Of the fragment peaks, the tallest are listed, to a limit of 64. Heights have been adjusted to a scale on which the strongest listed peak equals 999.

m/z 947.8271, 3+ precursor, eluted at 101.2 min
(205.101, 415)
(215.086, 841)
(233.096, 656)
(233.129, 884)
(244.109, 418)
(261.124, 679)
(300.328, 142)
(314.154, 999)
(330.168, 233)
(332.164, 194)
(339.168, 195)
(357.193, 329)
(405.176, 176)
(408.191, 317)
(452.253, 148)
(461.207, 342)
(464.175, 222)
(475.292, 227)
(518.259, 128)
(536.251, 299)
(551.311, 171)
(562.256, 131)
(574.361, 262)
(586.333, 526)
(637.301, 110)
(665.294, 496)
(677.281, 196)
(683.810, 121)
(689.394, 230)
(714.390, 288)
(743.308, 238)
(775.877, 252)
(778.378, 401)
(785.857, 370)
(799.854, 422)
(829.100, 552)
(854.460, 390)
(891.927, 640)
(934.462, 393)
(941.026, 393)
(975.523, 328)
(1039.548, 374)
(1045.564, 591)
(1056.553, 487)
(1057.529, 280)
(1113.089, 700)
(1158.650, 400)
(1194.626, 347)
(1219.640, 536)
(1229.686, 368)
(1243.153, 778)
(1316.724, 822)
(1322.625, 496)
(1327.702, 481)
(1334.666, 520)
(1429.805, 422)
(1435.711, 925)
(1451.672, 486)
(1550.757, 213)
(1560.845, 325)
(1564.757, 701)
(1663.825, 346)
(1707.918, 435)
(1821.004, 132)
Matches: {"IGWPYFQEIFMLSALNNKDVNTLK": 0.99}
Calculated mass: 2840.4571 Da
Share of listed intensity explained: 43%
Bond coverage: 16 of 23
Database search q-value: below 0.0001
Taxon: Mus musculus
Explained peaks: int. MLS-H2O = 314.154 | y12 = 1316.724 | y21²⁺ = 1243.153 | y19²⁺ = 1113.089 | y9 = 1045.564 | y21³⁺ = 829.100 | int. PYFQE = 665.294 | y15 = 1707.918 | y13 = 1429.805 | int. PYFQEI = 778.378 | y10 = 1158.650 | y15²⁺ = 854.460 | y18²⁺ = 1039.548 | y11 = 1229.686 | y20²⁺ = 1194.626 | b3 = 357.193 | y17²⁺ = 975.523 | y14 = 1560.845 | int. PYF = 408.191 | int. PYFQ = 536.251 | y5 = 574.361 | y6 = 689.394 | y4 = 475.292 | int. MLS = 332.164 | int. FQE = 405.176 | y16 = 1821.004 | int. FQEI = 518.259

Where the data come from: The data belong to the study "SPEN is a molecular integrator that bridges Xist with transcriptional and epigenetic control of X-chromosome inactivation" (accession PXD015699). The sample comes from Mus musculus. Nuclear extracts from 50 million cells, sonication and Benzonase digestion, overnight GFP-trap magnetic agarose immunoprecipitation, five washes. Conditions of this sample: material: nuclear extract; extract: GFP-trap immunoprecipitate. Proteins were digested with trypsin. Instrument used: Q Exactive HF-X. Fragmentation used: HCD.